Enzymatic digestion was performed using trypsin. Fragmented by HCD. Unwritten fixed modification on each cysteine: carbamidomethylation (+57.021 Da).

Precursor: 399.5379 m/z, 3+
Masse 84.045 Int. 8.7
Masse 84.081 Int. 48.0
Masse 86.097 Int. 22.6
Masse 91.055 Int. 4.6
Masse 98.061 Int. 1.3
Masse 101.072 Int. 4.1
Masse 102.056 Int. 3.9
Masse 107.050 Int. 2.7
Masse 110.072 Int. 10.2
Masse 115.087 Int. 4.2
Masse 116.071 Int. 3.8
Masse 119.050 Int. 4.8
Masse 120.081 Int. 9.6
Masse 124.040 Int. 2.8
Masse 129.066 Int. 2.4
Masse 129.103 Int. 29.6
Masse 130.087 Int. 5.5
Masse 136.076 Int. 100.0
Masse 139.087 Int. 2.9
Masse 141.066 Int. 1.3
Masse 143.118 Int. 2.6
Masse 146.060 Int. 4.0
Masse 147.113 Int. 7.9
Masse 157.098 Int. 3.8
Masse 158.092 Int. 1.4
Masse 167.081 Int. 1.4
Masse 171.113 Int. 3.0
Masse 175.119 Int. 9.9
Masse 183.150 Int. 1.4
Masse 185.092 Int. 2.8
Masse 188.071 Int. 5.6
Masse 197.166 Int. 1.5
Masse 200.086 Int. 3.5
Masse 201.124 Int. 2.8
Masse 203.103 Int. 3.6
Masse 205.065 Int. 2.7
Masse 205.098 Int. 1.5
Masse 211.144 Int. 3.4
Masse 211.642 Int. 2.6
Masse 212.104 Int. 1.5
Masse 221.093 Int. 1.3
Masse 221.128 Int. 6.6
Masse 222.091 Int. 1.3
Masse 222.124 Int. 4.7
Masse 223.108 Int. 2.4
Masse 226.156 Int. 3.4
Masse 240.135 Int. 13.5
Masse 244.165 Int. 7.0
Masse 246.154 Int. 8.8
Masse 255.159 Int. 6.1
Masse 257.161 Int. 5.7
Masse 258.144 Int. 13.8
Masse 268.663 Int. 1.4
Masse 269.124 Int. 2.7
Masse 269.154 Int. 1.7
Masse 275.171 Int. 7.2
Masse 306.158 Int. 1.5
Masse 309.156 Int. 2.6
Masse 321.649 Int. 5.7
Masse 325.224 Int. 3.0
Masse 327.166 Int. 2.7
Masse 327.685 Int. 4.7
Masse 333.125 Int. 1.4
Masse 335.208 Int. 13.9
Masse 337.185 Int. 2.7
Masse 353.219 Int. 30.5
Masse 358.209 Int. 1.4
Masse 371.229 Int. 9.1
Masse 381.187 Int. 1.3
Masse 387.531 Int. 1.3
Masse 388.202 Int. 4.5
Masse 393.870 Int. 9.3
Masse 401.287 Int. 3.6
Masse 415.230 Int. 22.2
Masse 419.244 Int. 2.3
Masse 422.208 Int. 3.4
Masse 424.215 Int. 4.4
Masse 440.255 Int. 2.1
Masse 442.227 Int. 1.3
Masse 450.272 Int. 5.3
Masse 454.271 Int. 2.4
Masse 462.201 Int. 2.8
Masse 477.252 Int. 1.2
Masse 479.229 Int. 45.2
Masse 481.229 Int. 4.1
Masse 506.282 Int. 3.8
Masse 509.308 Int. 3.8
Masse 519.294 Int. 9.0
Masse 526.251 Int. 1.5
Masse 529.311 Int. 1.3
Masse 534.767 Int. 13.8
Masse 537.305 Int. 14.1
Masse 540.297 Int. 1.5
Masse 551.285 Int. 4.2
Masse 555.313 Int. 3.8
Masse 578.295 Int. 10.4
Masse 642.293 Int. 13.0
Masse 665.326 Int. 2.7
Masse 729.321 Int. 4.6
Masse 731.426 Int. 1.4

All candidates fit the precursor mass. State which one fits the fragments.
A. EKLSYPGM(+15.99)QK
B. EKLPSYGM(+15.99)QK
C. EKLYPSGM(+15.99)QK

Choice B, EKLPSYGM(+15.99)QK. Matches among the b and y ions: 7 for A, 11 for B and 7 for C.

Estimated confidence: secure
Peak assignments:
| m/z | ion |
|---|---|
| 84.045 | immonium E-H2O |
| 84.081 | immonium K-NH3 |
| 86.097 | immonium L/I |
| 101.072 | immonium Q |
| 102.056 | a1 |
| 129.103 | y1-H2O |
| 130.087 | y1-NH3 |
| 136.076 | immonium Y |
| 147.113 | y1 |
| 157.098 | internal-PS-CO |
| 167.081 | internal-PS-H2O |
| 183.150 | internal-LP-CO |
| 185.092 | internal-PS |
| 205.065 | internal-GM(+15.99) |
| 211.144 | internal-LP |
| 221.093 | internal-YG |
| 240.135 | b2-H2O |
| 257.161 | y2-H2O |
| 258.144 | b2 |
| 269.154 | b5-H2O++ |
| 275.171 | y2 |
| 321.649 | y5++ |
| 333.125 | internal-GM(+15.99)Q |
| 353.219 | b3-H2O |
| 358.209 | y3-CH4SO |
| 371.229 | b3 |
| 388.202 | b7++ |
| 415.230 | y4-CH4SO |
| 422.208 | y3 |
| 450.272 | b4-H2O |
| 462.201 | y4-NH3 |
| 479.229 | y4 |
| 537.305 | b5-H2O |
| 555.313 | b5 |
| 578.295 | y5-CH4SO |
| 642.293 | y5 |
| 665.326 | y6-CH4SO |
| 729.321 | y6 |